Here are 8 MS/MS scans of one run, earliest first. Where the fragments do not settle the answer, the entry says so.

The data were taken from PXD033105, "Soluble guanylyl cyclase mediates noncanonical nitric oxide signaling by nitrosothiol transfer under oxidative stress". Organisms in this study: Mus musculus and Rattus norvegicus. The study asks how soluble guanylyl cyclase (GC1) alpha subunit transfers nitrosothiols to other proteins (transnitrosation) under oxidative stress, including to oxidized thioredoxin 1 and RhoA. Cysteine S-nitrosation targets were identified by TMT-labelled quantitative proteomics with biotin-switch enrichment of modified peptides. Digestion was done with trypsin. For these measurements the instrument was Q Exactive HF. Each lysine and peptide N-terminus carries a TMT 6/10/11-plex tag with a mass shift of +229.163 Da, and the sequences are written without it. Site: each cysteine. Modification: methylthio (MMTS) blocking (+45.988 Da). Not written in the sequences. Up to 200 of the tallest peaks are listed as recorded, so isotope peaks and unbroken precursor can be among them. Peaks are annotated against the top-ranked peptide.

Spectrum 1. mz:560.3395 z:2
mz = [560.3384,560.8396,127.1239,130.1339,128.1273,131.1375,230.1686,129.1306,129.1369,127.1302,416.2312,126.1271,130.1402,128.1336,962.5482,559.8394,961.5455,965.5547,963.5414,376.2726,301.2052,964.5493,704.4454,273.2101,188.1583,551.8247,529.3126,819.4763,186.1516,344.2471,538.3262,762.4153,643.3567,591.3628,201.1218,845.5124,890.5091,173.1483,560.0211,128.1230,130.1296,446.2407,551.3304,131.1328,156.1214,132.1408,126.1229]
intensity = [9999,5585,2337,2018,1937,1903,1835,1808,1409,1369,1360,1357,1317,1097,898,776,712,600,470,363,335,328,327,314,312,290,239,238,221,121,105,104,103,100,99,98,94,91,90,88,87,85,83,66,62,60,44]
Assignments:
m/z 560.3384: p(2+)
m/z 560.8396: p(2+) M+1
m/z 127.1239: reporter
m/z 130.1339: reporter
m/z 128.1273: reporter
m/z 131.1375: reporter
m/z 230.1686: cleaved tag
m/z 129.1306: reporter
m/z 129.1369: reporter
m/z 127.1302: reporter
m/z 416.2312: b2
m/z 126.1271: reporter
m/z 130.1402: reporter
m/z 128.1336: reporter
m/z 376.2726: y1
m/z 301.2052: b1
m/z 704.4454: y5
m/z 273.2101: a1
m/z 551.8247: p-17(2+)
m/z 529.3126: b3
m/z 819.4763: y6
m/z 591.3628: y4
m/z 128.1230: reporter
m/z 130.1296: reporter
m/z 551.3304: p-18(2+)
m/z 131.1328: reporter
m/z 132.1408: reporter M+1
m/z 126.1229: reporter
Proposed peptide: ADISAGK
Reliability: 0.15
Also possible: DAISAGK - 0.15

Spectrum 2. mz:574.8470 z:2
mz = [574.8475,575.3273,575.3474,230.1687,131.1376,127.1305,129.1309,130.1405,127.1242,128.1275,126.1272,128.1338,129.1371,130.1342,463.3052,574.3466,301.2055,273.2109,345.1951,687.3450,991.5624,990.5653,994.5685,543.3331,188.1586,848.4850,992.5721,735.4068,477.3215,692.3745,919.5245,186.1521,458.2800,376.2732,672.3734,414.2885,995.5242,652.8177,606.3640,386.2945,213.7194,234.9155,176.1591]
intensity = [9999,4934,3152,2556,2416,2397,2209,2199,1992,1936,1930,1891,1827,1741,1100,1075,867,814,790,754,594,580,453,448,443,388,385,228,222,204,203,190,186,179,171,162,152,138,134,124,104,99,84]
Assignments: nothing assigned
Proposed peptide: unknown

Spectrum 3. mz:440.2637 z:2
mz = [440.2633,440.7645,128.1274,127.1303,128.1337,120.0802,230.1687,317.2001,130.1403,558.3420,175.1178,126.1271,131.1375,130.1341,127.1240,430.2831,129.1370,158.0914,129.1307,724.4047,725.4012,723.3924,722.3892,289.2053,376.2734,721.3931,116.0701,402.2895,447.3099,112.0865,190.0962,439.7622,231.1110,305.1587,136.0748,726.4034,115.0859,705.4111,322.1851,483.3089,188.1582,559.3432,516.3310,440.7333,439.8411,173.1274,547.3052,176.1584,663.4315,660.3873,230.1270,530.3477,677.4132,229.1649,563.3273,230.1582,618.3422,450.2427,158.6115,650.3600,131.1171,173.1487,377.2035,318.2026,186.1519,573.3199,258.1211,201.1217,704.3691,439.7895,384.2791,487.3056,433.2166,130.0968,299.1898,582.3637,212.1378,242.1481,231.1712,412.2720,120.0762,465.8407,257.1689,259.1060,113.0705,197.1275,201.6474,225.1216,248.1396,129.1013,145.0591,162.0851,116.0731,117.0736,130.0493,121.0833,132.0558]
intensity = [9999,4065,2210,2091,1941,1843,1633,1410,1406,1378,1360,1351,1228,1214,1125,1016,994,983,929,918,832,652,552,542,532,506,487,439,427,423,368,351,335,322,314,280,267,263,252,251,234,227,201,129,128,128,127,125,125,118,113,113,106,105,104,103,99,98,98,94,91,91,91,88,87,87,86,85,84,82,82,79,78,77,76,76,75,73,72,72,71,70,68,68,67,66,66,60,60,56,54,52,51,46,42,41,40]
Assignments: nothing assigned
Proposed peptide: unknown

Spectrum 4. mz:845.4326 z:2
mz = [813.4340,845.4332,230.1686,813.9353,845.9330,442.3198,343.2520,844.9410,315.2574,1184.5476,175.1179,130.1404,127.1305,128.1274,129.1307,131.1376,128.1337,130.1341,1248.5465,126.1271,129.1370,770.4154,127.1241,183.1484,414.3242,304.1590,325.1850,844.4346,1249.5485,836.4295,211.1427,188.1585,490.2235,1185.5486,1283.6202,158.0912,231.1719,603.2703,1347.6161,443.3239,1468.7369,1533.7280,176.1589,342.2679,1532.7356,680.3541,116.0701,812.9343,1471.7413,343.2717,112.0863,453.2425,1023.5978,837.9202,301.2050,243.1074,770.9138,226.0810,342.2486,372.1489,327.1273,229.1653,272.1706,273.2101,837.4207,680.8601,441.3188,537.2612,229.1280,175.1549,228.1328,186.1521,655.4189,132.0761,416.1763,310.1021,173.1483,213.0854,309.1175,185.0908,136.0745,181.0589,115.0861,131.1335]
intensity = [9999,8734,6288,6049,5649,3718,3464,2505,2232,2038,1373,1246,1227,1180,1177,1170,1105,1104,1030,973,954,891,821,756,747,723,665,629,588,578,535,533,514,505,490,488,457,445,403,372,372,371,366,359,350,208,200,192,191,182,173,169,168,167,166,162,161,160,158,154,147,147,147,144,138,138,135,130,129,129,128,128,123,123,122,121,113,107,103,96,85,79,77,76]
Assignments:
m/z 813.4340: p-64(2+)
m/z 845.4332: p(2+)
m/z 230.1686: cleaved tag
m/z 813.9353: p-64(2+) M+1
m/z 845.9330: p(2+) M+1
m/z 442.3198: b2
m/z 343.2520: b1
m/z 315.2574: a1
m/z 1184.5476: y10-64
m/z 175.1179: y1
m/z 130.1404: reporter
m/z 127.1305: reporter
m/z 128.1274: reporter
m/z 129.1307: reporter
m/z 131.1376: reporter
m/z 128.1337: reporter
m/z 130.1341: reporter
m/z 1248.5465: y10
m/z 126.1271: reporter
m/z 129.1370: reporter
m/z 127.1241: reporter
m/z 414.3242: a2
m/z 304.1590: y2
m/z 325.1850: int. PLN
m/z 1249.5485: y10 M+1
m/z 836.4295: p-18(2+)
m/z 1185.5486: y10-64 M+1
m/z 1283.6202: y11-64
m/z 158.0912: y1-17
m/z 231.1719: cleaved tag M+1
m/z 603.2703: y5-64
m/z 1347.6161: y11
m/z 443.3239: b2 M+1
m/z 112.0863: immonium R-17
m/z 453.2425: int. PLNQ
m/z 1023.5978: b7
m/z 372.1489: int. NQE
m/z 416.1763: y3-17
m/z 131.1335: reporter
Proposed peptide: LVPLNQESM[Oxidation]EER
Reliability: 0.90
Mods: oxidation on M9; Precursor error: -5.9 ppm; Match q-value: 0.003; Stretches of unproven order: P3-E7, S8-E10

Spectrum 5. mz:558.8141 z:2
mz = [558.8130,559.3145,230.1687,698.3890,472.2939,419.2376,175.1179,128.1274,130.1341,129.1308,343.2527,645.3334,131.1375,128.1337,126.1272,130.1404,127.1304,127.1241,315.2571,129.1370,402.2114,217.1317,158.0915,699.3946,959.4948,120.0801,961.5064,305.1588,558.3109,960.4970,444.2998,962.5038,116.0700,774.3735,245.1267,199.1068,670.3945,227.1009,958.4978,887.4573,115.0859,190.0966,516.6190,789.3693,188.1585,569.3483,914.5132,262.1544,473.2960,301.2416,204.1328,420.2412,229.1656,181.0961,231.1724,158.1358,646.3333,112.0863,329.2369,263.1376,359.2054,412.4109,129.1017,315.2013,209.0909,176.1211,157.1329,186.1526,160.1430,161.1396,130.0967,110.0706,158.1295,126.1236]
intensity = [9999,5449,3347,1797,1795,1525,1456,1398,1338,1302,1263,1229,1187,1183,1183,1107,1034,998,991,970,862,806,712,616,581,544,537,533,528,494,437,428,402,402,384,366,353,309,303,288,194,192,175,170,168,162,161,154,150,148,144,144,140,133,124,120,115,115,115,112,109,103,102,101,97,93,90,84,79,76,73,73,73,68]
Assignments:
m/z 558.8130: p(2+)
m/z 559.3145: p(2+) M+1
m/z 230.1687: cleaved tag
m/z 698.3890: b4
m/z 472.2939: b2
m/z 419.2376: y3
m/z 175.1179: y1
m/z 128.1274: reporter
m/z 130.1341: reporter
m/z 129.1308: reporter
m/z 343.2527: b1
m/z 645.3334: y5
m/z 131.1375: reporter
m/z 128.1337: reporter
m/z 126.1272: reporter
m/z 130.1404: reporter
m/z 127.1304: reporter
m/z 127.1241: reporter
m/z 315.2571: a1
m/z 129.1370: reporter
m/z 402.2114: y3-17
m/z 217.1317: int. PF-28
m/z 158.0915: y1-17
m/z 699.3946: b4 M+1
m/z 120.0801: immonium F
m/z 305.1588: y2-17
m/z 444.2998: a2
m/z 774.3735: y6
m/z 245.1267: int. PF
m/z 199.1068: int. EP-28
m/z 670.3945: a4
m/z 227.1009: int. EP
m/z 569.3483: b3
m/z 473.2960: b2 M+1
m/z 420.2412: y3 M+1
m/z 231.1724: cleaved tag M+1
m/z 646.3333: y5 M+1
m/z 112.0863: immonium R-17
m/z 209.0909: int. EP-18
m/z 176.1211: y1 M+1
m/z 126.1236: reporter
Proposed peptide: IEPEPFR
Reliability: 0.60

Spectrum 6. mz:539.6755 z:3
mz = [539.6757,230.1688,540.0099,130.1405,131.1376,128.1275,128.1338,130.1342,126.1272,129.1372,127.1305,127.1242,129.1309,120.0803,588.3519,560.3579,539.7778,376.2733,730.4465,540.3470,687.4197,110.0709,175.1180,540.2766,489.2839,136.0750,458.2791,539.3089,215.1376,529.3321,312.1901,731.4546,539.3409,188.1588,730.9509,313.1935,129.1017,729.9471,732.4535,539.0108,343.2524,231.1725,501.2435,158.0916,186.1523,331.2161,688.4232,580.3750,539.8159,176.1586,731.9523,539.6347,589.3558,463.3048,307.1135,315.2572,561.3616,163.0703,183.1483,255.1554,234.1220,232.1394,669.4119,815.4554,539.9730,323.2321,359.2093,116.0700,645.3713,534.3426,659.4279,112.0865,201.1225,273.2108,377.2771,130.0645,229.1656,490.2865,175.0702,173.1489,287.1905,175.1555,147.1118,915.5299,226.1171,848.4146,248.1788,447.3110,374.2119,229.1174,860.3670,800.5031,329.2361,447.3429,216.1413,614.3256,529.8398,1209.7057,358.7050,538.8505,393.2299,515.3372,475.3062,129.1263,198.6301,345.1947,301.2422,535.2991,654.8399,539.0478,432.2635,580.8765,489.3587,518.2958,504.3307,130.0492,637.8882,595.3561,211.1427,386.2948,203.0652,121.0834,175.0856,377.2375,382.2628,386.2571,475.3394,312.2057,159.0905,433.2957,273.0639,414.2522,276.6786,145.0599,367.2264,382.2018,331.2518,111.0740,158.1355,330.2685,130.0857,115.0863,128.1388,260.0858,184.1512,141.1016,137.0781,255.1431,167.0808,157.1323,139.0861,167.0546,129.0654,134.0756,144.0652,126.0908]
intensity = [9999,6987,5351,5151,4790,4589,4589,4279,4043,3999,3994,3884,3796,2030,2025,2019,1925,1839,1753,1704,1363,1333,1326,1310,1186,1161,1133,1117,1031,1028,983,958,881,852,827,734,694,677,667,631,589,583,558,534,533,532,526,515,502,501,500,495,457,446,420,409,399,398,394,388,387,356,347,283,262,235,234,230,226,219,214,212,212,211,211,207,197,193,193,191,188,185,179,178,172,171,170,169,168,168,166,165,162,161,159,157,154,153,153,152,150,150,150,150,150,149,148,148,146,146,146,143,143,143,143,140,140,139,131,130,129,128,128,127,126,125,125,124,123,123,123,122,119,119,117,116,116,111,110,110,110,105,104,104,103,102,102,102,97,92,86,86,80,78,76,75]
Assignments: nothing assigned
Proposed peptide: unassigned

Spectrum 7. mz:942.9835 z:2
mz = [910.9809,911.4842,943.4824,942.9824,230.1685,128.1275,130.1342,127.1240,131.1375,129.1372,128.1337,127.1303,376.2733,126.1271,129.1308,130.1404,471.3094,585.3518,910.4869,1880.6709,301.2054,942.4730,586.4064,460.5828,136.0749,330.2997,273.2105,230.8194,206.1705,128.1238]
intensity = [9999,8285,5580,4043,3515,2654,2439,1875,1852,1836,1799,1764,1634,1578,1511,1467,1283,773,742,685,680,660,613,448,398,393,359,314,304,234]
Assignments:
m/z 910.9809: p-64(2+)
m/z 911.4842: p-64(2+) M+1
m/z 943.4824: p(2+) M+1
m/z 942.9824: p(2+)
m/z 230.1685: cleaved tag
m/z 128.1275: reporter
m/z 130.1342: reporter
m/z 127.1240: reporter
m/z 131.1375: reporter
m/z 129.1372: reporter
m/z 128.1337: reporter
m/z 127.1303: reporter
m/z 376.2733: y1
m/z 126.1271: reporter
m/z 129.1308: reporter
m/z 130.1404: reporter
m/z 471.3094: b3
m/z 585.3518: b4
m/z 301.2054: b1
m/z 586.4064: y3
m/z 273.2105: a1
m/z 128.1238: reporter
Proposed peptide: AGLNCSTETM[Oxidation]PIK
Reliability: 0.90
Mods: oxidation on M10; Precursor error: -1.9 ppm; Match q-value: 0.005; Stretches of unproven order: G2-L3, C5-M10, P11-I12

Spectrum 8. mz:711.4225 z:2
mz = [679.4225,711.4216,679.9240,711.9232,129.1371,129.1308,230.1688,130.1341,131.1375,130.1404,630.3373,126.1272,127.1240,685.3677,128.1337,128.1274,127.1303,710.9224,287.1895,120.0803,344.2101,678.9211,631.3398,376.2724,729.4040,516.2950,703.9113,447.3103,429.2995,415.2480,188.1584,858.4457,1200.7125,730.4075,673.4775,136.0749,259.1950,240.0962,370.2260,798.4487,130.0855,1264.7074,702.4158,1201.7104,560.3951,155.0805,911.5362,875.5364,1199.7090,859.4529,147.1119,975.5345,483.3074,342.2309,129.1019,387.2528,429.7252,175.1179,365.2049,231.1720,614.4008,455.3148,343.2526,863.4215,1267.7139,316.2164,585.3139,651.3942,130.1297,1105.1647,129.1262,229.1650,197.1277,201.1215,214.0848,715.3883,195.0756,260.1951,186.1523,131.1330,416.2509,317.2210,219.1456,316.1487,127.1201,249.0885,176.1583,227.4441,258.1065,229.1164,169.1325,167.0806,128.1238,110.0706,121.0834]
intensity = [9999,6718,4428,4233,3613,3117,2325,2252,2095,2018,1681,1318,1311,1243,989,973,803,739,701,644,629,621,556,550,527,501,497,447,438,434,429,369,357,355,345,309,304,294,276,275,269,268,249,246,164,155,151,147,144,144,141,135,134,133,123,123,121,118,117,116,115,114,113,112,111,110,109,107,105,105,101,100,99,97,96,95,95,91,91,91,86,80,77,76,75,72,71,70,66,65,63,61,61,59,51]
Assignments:
m/z 679.4225: p-64(2+)
m/z 711.4216: p(2+)
m/z 679.9240: p-64(2+) M+1
m/z 711.9232: p(2+) M+1
m/z 129.1371: reporter
m/z 129.1308: reporter
m/z 230.1688: cleaved tag
m/z 130.1341: reporter
m/z 131.1375: reporter
m/z 130.1404: reporter
m/z 126.1272: reporter
m/z 127.1240: reporter
m/z 685.3677: b5-64
m/z 128.1337: reporter
m/z 128.1274: reporter
m/z 127.1303: reporter
m/z 287.1895: b1
m/z 376.2724: y1
m/z 447.3103: y2
m/z 429.2995: y2-18
m/z 673.4775: y4
m/z 259.1950: a1
m/z 370.2260: b2-64
m/z 798.4487: b6-64
m/z 702.4158: p-18(2+)
m/z 560.3951: y3
m/z 911.5362: b7-64
m/z 875.5364: y6
m/z 975.5345: b7
m/z 483.3074: b3-64
m/z 231.1720: cleaved tag M+1
m/z 130.1297: reporter
m/z 129.1262: reporter
m/z 131.1330: reporter
m/z 127.1201: reporter
m/z 128.1238: reporter
Proposed peptide: GM[Oxidation]ISDLLAK
Reliability: 0.90
Mods: oxidation on M2; Precursor error: -4.3 ppm; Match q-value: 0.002; Stretches of unproven order: M2-I3, S4-D5